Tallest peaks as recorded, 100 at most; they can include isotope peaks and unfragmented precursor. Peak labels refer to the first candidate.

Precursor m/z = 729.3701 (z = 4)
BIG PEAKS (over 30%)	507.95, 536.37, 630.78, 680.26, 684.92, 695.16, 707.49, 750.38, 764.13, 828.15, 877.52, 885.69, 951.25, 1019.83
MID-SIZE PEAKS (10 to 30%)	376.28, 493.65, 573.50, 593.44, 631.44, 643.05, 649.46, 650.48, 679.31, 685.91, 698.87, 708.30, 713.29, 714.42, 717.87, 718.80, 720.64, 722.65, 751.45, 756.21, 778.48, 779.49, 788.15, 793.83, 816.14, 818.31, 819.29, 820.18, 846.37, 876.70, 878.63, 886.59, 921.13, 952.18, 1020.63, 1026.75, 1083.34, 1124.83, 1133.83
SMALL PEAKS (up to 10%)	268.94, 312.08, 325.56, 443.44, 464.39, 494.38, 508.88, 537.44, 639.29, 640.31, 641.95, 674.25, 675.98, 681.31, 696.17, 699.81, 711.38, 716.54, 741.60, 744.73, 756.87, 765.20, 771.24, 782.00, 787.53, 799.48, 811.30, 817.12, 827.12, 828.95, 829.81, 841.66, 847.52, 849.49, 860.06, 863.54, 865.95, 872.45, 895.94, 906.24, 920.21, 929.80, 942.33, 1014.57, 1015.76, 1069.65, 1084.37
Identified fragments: 885.69 y13(2+), 951.25 y14(2+) or b14(2+), 680.26 y15(3+), 750.38 y4, 877.52 b5, 507.95 b6(2+) or y6(2+), 707.49 y10(2+), 536.37 y2, 764.13 y11(2+), 1019.83 y15(2+), 828.15 y12(2+), 630.78 b8(2+), 695.16 b9(2+), 778.48 b4, 573.50 b7(2+), 649.46 y3, 643.05 y9(2+), 1026.75 b15(2+), 1083.34 b16(2+), 878.63 b5 isotope, 816.14 b11(2+), 376.28 y1, 593.44 y8(2+), 1133.83 b17(2+), 779.49 b4 isotope, 537.44 y2 isotope, 863.54 y5, 464.39 b2, 849.49 a5
Leading candidate: (+229.16)-AYWQVHMDQLEVGNELTLC(+57.02)K(+229.16) with a sodium ion in place of a proton (+21.982 Da) (unlocalised) (90%)
Measured neutral mass: 2913.451 Da

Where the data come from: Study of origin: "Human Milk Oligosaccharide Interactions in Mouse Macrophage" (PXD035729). Origin (species): Mus musculus. Recorded for this sample: strain: RAW 264.7; material: macrophage cells; extract: streptavidin enrichment of probe-crosslinked proteins. Digested with trypsin. Fragmentation technique: CID. MS2 resolution: low (0.5 m/z tolerance).